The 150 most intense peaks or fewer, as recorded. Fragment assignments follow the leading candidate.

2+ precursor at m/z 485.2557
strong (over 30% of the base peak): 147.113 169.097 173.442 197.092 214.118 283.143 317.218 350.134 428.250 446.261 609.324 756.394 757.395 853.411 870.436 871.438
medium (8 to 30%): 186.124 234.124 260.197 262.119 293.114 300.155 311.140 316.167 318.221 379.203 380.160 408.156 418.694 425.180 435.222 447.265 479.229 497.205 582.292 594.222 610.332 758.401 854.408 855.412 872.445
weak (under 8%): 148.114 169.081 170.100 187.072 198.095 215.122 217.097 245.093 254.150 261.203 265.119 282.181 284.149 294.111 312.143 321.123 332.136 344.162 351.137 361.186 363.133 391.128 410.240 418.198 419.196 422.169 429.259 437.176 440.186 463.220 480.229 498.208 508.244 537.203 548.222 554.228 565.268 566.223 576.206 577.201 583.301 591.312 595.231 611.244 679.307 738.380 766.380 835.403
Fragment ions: 147.113 y1 +K | 260.197 y2 +L | 317.218 y3 +G | 446.261 y4 +E | 609.324 y5 +Y | 756.394 y6 +F | 870.436 y7 +N | 214.118 b2 +VN | 361.186 b3 +F | 428.250 y4-H2O | 591.312 y5-H2O | 738.380 y6-H2O | 853.411 y7-NH3 | 197.092 b2-NH3 | 344.162 b3-NH3 | 186.124 a2 | 187.072 int EG | 234.124 int NF-CO | 262.119 int NF | 265.119 int YE-CO | 283.143 int FY-CO | 293.114 int YE | 300.155 int EGL | 311.140 int FY | 350.134 int YEG | 425.180 int NFY | 463.220 int YEGL | 497.205 int FYEG | 554.228 int NFYE | 148.114 y1 isotope | 198.095 b2-NH3 isotope | 215.122 b2 isotope | 261.203 y2 isotope | 284.149 int FY-CO isotope | 312.143 int FY isotope | 318.221 y3 isotope | 351.137 int YEG isotope | 447.265 y4 isotope | 498.208 int FYEG isotope | 610.332 y5 isotope | 757.395 y6 isotope | 758.401 y6 2nd isotope | 854.408 y7-NH3 isotope | 855.412 y7-NH3 2nd isotope | 871.438 y7 isotope | 872.445 y7 2nd isotope
Potential peptides: {"VNFYEGLK": "99%"}
Formula: C46H68N10O13
Error: +0.1 ppm
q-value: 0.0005
Source protein: Hydrolase (CD630_20080, Q187X6)
Precursor neutral mass: 968.497 Da
Stretches of unproven order: none

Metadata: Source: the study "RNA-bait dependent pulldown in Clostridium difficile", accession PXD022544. Organism(s): Clostridioides difficile 630. Sample details: strain: 630; material: cell lysate; extract: RNA-bait pull-down eluate (streptavidin beads). Enzyme used for proteolysis: trypsin. The spectra come from Orbitrap Fusion, and fragmentation was by HCD.